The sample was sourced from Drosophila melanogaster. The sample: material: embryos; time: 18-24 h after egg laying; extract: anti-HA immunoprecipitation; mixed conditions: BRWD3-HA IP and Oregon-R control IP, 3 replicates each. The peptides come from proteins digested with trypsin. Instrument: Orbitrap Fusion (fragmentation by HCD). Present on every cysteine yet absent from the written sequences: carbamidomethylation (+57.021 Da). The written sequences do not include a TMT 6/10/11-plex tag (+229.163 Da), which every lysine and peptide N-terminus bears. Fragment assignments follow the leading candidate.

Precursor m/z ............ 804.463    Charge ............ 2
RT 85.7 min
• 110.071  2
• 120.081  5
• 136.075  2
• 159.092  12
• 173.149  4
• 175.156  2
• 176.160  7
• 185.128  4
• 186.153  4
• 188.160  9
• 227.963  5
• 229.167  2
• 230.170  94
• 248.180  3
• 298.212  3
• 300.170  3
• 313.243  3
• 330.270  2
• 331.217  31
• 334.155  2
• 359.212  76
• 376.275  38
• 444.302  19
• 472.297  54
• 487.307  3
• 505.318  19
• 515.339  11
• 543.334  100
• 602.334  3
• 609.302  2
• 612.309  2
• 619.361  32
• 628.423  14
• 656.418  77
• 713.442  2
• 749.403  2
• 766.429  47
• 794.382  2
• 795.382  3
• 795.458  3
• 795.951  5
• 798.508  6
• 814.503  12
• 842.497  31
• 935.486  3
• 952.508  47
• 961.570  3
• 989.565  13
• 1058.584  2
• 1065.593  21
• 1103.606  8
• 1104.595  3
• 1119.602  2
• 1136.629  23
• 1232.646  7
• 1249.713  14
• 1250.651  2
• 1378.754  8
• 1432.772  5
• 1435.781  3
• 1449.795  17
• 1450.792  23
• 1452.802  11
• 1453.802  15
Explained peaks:
- 376.275: y1
- 505.318: y2
- 619.361: y3
- 766.429: y4
- 952.508: y5
- 1065.593: y6
- 1136.629: y7
- 1249.713: y8
- 359.212: b1
- 472.297: b2
- 543.334: b3
- 656.418: b4
- 842.497: b5
- 989.565: b6
- 1103.606: b7
- 1232.646: b8
- 487.307: y2-H2O
- 602.334: y3-NH3
- 749.403: y4-NH3
- 935.486: y5-NH3
- 1119.602: y7-NH3
- 331.217: a1
- 444.302: a2
- 515.339: a3
- 628.423: a4
- 814.503: a5
- 961.570: a6
- 795.458: precursor-H2O^2
- 795.951: precursor-NH3^2
- 185.128: IA internal
- 298.212: IAL internal
- 300.170: LW internal
- 334.155: WF internal
- 120.081: F immonium
- 159.092: W immonium
- 230.170: cleaved tag
Peptide candidates:
1. EIALWFNEK (prob. 99%)
Monoisotopic mass: 1606.9125 Da; Intensity explained: 84%; Bonds covered: 8 of 8; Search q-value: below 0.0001; Taxon: Drosophila melanogaster; Neutral mass: 1606.911 Da